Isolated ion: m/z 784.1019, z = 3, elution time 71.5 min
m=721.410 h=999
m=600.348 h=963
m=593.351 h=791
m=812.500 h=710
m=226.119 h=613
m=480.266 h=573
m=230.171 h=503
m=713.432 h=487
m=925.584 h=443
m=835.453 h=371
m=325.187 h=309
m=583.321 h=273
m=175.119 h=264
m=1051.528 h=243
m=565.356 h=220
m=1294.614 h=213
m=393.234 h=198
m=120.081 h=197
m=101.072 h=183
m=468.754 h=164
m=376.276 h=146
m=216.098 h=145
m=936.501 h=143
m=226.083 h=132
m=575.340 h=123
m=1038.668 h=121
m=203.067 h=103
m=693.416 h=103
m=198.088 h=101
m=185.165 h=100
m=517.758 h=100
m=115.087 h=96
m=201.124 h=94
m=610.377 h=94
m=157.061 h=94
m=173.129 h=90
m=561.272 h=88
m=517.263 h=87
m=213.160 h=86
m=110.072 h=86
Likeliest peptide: (+229.16)-YSIQNTDSSSLLVIPQVTR
Conf.: 99%
Formula: C100[13C]4H173N26[15N]O34; Theoretical neutral mass: 2349.2743 Da; Source protein: Titin (Ttn, A2ASS6); Measured neutral mass: 2349.284 Da
Fragment ions:
m=721.410 h=999 <b4>
m=600.348 h=963 <y5>
m=593.351 h=791 <b3>
m=812.500 h=710 <y7>
m=226.119 h=613 <PQ internal>
m=480.266 h=573 <b2>
m=230.171 h=503 <cleaved tag>
m=713.432 h=487 <y6>
m=925.584 h=443 <y8>
m=835.453 h=371 <b5>
m=325.187 h=309 <PQV internal>
m=583.321 h=273 <y5-NH3>
m=175.119 h=264 <y1>
m=1051.528 h=243 <b7>
m=565.356 h=220 <a3>
m=1294.614 h=213 <b10-H2O>
m=393.234 h=198 <b1>
m=120.081 h=197 <n/a>
m=101.072 h=183 <imm(Q)>
m=468.754 h=164 <n/a>
m=376.276 h=146 <n/a>
m=216.098 h=145 <NT internal>
m=936.501 h=143 <b6>
m=226.083 h=132 <n/a>
m=575.340 h=123 <b3-H2O>
m=1038.668 h=121 <y9>
m=203.067 h=103 <DS internal>
m=693.416 h=103 <a4>
m=198.088 h=101 <NT-H2O internal>
m=185.165 h=100 <LV-CO internal>
m=517.758 h=100 <n/a>
m=115.087 h=96 <n/a>
m=201.124 h=94 <SI internal>
m=610.377 h=94 <n/a>
m=157.061 h=94 <n/a>
m=173.129 h=90 <SI-CO internal>
m=561.272 h=88 <n/a>
m=517.263 h=87 <n/a>
m=213.160 h=86 <LV internal>
m=110.072 h=86 <n/a>

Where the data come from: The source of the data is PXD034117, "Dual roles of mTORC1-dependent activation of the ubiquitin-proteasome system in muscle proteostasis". organism=Mus musculus. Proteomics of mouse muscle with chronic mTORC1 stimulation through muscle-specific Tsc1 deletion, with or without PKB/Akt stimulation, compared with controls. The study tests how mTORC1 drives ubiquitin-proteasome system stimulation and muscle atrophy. Recorded for this sample: material: skeletal muscle. The proteins were cleaved with trypsin. Spectra were acquired on Q Exactive HF.